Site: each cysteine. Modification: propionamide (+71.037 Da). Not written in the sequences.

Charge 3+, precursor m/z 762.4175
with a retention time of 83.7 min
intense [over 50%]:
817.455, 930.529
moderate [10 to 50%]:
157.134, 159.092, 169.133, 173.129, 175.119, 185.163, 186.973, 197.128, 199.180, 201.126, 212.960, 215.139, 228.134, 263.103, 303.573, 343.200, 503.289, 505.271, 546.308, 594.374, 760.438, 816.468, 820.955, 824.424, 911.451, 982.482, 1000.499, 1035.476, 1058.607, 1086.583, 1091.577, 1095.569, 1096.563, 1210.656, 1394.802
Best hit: LRGPAVPVWDVLASGYVSAATR [fairly high, 90%]
Modifications: none
Molecular formula: C104H165N29O29
Calculated monoisotopic mass: 2284.2328 Da
Precursor mass error: -0.9 ppm
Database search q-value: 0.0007
Taxon: Bos taurus
Precursor neutral mass: 2284.231 Da
Annotated peaks: {"y1": 175.119, "y10": 982.482, "b6": 594.374, "imm W": 159.092, "y21^2+": 1086.583, "b10^2+": 546.308, "y11 isotope": 1096.563, "y5": 505.271, "y9": 911.451, "y11": 1095.569, "y8": 824.424}

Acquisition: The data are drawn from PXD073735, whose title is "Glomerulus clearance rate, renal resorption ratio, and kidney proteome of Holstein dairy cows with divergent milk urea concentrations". The analysed material came from Bos taurus. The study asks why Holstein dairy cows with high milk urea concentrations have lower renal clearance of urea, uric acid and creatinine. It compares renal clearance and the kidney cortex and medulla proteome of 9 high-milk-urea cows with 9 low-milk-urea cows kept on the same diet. Conditions of this sample: strain: German Holstein; material: kidney cortex and medulla; medium: total mixed ration, 15% crude protein. The proteins were cleaved with trypsin. Recorded on Q Exactive HF.